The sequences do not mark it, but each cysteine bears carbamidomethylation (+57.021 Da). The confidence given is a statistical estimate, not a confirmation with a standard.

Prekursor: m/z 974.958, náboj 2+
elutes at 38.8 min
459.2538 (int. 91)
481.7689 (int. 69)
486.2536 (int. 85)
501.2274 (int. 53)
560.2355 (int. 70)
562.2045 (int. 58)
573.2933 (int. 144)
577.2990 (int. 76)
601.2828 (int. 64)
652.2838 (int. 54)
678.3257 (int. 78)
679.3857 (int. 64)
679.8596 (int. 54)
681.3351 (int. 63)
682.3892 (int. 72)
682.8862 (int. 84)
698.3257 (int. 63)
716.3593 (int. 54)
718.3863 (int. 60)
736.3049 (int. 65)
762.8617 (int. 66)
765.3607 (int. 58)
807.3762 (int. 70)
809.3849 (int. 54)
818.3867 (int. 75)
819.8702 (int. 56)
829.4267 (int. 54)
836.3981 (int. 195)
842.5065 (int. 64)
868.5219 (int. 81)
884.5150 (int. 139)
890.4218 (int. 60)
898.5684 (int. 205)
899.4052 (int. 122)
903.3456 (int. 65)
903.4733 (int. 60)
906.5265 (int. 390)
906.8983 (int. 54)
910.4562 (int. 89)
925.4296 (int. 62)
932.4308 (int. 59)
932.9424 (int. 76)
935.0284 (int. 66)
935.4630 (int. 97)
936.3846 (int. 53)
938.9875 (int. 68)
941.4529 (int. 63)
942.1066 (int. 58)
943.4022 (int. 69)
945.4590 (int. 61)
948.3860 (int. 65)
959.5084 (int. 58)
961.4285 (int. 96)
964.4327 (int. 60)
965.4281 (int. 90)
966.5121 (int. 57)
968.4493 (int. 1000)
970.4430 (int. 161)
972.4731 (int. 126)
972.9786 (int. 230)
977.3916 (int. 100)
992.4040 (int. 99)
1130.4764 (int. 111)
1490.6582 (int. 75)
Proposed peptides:
* KLEDDDEVADFVNPNTK	very likely, 90%
Modifications: none
Molecular formula: C83H129N21O33
Residues whose order the peaks leave open: K1-D4, D6-D10, F11-V12, P14-K17
Assignments: y4+ = 459.2538; y5+ = 573.2933; b4+ = 486.2536; b5+ = 601.2828; b10+ = 1130.4764; b13+ = 1490.6582

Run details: The sample under study is from Arabidopsis thaliana. Conditions of this sample: extract: IgG bead affinity purification, in-gel tryptic digest. Digest: trypsin. Recorded on maXis.